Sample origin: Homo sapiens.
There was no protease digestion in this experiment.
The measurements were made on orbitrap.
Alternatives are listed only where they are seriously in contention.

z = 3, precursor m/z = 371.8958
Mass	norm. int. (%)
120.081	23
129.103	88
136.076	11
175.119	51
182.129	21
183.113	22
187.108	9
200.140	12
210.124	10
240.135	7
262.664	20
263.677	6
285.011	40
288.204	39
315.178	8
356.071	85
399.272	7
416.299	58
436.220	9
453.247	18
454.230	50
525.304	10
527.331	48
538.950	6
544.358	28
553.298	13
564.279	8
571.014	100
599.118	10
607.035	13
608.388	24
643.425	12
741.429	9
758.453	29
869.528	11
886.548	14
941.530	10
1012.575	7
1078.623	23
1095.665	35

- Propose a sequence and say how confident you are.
  QVKDVQKLR
Estimated confidence: near certain, 99%

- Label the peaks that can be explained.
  [(175.119, "y(1)"), (288.204, "y(2)"), (416.299, "y(3)"), (544.358, "y(4)"), (643.425, "y(5)"), (758.453, "y(6)"), (886.548, "y(7)"), (399.272, "y(3)-NH3"), (527.331, "y(4)-NH3"), (741.429, "y(6)-NH3"), (869.528, "y(7)-NH3"), (210.124, "b(2)-H2O"), (453.247, "b(4)-H2O"), (454.230, "b(4)-NH3"), (553.298, "b(5)-NH3"), (200.140, "a(2)")]

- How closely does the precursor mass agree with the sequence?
  Since the calculated m/z is 371.8961, the error works out to -0.9 ppm.

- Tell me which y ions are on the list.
  y1, y2, y3, y4, y5, y6 and y7.

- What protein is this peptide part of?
  Ribosome biogenesis protein BRX1 homolog (BRIX1, Q8TDN6), residues 282 to 290.